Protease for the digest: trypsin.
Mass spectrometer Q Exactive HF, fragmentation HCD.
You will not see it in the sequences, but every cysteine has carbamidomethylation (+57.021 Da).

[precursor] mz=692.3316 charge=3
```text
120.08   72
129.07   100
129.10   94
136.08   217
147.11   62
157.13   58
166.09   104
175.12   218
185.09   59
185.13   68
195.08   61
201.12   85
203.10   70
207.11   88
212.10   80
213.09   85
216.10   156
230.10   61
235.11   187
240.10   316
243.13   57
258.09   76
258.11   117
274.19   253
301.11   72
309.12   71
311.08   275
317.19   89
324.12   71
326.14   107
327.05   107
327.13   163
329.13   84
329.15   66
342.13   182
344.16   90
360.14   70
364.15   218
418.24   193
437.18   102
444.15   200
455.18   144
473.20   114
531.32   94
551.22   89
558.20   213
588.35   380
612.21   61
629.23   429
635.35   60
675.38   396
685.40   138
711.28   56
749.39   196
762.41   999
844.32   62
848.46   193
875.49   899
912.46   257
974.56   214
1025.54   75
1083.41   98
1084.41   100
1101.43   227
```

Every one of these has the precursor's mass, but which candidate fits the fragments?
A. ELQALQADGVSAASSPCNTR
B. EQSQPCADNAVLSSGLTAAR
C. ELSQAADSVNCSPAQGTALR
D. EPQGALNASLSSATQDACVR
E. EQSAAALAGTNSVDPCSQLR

Candidate B, EQSQPCADNAVLSSGLTAAR. b and y ion matches: 3 for A, 12 for B, 2 for C, 2 for D and 2 for E.

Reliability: near certain
Identified fragments: y1 (175.12), int(LS) (201.12), int(QS) (216.10), int(PC-28) (230.10), b2-18 (240.10), int(PC) (258.09), b2 (258.11), int(ADN) (301.11), y3 (317.19), int(QSQ-18) (326.14), b3-18 (327.13), int(PCA) (329.13), int(QSQ) (344.16), y4 (418.24), int(PCAD) (444.15), b4-18 (455.18), b4 (473.20), y5 (531.32), int(PCADN) (558.20), y6 (588.35), int(PCADNA) (629.23), y7 (675.38), y8 (762.41), y9 (875.49), y10 (974.56), b10-18 (1083.41), b10-17 (1084.41), b10 (1101.43)